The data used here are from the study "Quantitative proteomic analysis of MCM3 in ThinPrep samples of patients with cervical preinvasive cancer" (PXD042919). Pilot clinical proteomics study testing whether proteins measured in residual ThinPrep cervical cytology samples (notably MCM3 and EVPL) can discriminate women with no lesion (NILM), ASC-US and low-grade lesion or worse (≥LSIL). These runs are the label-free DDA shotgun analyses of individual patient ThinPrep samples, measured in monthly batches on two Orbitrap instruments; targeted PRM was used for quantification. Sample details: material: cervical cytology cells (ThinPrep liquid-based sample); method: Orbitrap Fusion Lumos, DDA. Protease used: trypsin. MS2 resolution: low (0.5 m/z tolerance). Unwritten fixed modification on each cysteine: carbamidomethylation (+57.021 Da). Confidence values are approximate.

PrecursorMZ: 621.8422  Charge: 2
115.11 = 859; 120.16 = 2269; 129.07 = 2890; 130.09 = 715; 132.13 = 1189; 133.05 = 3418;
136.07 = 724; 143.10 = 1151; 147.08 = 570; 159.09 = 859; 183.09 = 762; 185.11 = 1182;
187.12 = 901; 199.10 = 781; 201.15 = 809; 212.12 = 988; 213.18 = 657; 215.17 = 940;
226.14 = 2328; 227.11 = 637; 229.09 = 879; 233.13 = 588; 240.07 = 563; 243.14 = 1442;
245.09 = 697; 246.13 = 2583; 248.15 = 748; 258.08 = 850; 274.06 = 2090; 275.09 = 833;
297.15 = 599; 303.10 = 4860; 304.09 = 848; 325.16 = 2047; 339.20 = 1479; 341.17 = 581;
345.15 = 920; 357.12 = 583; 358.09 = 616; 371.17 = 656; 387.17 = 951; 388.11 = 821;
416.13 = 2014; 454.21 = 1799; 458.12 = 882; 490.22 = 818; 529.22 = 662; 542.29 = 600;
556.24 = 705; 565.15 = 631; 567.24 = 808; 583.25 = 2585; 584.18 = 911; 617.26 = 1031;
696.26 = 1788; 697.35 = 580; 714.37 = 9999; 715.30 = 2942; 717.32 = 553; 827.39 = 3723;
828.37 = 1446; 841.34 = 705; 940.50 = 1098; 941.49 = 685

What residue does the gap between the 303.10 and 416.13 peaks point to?
The spacing of 113.03 matches leucine or isoleucine (L/I), whose residue mass is 113.08.

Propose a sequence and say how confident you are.
AACLLPKLDEL [almost certain]

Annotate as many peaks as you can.
a2 at 115.11 | y1 at 132.13 | b2 at 143.10 | y2-H2O at 243.14 | b3 at 303.10 | y3-H2O at 358.09 | b4 at 416.13 | b5 at 529.22 | b10^2 at 556.24 | y5 at 617.26 | y6 at 714.37 | y6 iso1 at 715.30 | y7 at 827.39 | y7 iso1 at 828.37 | y8 at 940.50 | y8 iso1 at 941.49